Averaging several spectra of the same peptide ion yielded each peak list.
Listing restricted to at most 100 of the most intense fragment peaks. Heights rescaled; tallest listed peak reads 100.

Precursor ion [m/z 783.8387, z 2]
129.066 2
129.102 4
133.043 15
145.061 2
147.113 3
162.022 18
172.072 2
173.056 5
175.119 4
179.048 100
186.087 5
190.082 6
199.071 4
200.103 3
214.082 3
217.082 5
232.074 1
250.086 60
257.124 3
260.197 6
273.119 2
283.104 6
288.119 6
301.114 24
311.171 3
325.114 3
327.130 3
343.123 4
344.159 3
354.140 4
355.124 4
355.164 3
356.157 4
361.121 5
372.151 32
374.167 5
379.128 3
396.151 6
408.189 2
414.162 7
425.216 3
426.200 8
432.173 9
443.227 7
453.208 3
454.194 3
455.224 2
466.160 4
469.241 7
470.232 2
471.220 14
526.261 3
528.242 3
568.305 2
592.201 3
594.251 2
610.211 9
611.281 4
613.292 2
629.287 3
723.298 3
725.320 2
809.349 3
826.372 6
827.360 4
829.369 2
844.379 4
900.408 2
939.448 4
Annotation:
133.043	immonium C(cam)
145.061	a2
173.056	b2
179.048	y1
186.087	internal GQ
199.071	internal SE-H2O
200.103	internal QA
217.082	internal SE
232.074	y2-H2O
250.086	y2
257.124	internal GQA
273.119	a3
283.104	b3-H2O
288.119	internal SEA
301.114	b3
344.159	a4
354.140	b4-H2O
355.124	b4-NH3
361.121	y3-H2O
372.151	b4
374.167	internal GTNT
379.128	y3
443.227	a5
453.208	b5-H2O
454.194	b5-NH3
466.160	y4
471.220	b5
528.242	b6
592.201	y6-H2O
610.211	y6
611.281	b7-H2O
629.287	b7
723.298	y7
725.320	b8-H2O
826.372	b9-H2O
827.360	b9-NH3
844.379	b9
939.448	b10-H2O
Suggested sequence: N(deam)GQAVGTNTIGSSEAC(cam) (0.99)
Matched intensity: 74%; Order taken from the database: N1-G2, N8-T9, G11-S12

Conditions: Organism(s): Escherichia coli. The technique used to fragment the peptides was HCD.